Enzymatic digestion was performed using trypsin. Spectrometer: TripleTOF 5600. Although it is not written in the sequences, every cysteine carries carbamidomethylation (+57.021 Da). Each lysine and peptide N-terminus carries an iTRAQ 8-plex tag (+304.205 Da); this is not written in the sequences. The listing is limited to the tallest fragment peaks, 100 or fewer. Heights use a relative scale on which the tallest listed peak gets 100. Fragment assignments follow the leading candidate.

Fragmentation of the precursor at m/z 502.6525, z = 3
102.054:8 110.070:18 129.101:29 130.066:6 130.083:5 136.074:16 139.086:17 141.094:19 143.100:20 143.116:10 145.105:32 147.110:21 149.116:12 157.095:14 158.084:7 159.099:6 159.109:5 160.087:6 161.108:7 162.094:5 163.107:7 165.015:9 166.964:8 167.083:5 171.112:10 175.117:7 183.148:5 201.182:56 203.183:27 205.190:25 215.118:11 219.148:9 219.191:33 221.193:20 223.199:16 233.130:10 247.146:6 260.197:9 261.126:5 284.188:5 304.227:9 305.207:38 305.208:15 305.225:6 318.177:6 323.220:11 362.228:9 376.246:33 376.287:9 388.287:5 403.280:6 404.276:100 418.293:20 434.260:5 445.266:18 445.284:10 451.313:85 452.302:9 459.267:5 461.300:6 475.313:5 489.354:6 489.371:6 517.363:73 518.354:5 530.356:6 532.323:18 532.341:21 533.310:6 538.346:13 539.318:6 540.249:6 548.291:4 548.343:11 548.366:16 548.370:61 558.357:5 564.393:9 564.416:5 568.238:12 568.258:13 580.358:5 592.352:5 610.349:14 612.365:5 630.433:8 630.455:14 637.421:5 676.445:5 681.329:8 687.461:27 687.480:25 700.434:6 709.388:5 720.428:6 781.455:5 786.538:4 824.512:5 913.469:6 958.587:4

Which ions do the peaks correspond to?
{"y1+": 451.313, "y2+": 548.370, "y4+": 720.428, "b1+": 404.276, "b2+": 517.363, "b3+": 630.455, "b4+": 687.461, "b5+": 786.538, "b7+": 958.587, "y2-H2O+": 530.356, "a1+": 376.287, "a2+": 489.371}

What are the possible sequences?
VLLGVGDPK (confidence 0.99)

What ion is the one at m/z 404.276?
The identity of the m/z 404.276 peak is b1+: the first residue (V), charge 1+.

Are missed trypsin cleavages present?
It has none.